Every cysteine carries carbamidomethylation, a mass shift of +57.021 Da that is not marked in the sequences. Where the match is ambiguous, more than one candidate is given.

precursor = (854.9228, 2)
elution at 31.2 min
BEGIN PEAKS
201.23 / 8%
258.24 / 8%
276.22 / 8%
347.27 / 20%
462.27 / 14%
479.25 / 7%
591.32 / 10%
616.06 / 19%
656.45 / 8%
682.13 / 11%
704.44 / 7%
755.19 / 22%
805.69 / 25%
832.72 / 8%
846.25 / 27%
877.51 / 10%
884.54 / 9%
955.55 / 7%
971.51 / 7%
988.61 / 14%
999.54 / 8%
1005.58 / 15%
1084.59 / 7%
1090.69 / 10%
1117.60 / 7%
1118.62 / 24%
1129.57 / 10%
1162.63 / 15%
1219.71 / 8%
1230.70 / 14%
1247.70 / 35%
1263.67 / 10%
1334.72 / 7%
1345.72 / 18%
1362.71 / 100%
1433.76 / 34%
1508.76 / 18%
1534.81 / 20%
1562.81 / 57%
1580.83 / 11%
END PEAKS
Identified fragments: y2 = 276.22, y3 = 347.27, y4 = 462.27, y5 = 591.32, y6 = 704.44, y8 = 988.61, y9 = 1117.60, y10 = 1230.70, y10++ = 616.06, y11 = 1345.72, y12 = 1508.76, y12++ = 755.19, y13++ = 805.69, b2 = 201.23, b4 = 479.25, b7 = 877.51, b8 = 1005.58, b9 = 1118.62, b10 = 1247.70, b11 = 1362.71, b11++ = 682.13, b12 = 1433.76, b13 = 1562.81, y2-H2O = 258.24, y8-NH3 = 971.51, a9 = 1090.69, a10 = 1219.71, a11 = 1334.72, a13 = 1534.81, prec-H2O++ = 846.25
Best hit: VTYDLERQLEDAEK - very strong
PTMs: none | Molecular formula: C73H117N19O28 | Mass error: -0.3 ppm | Explained intensity: 86% | Bonds covered: 13 of 13 | Measured neutral mass: 1707.831 Da | Order taken from the database: none

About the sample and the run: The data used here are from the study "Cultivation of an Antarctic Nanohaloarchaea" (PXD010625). Sample details: run type: fraction series; organism: Candidatus Nanohaloarchaeum antarcticus with Halorubrum lacusprofundi (enrichment co-culture); material: cells (whole cell protein extract); extract: SDS-PAGE gel slice, in-gel trypsin digest; fraction: gel slice 52-95 kDa. Digest: trypsin. Run on Orbitrap Fusion Lumos. Fragment masses are of low resolution, good to about 0.5 m/z.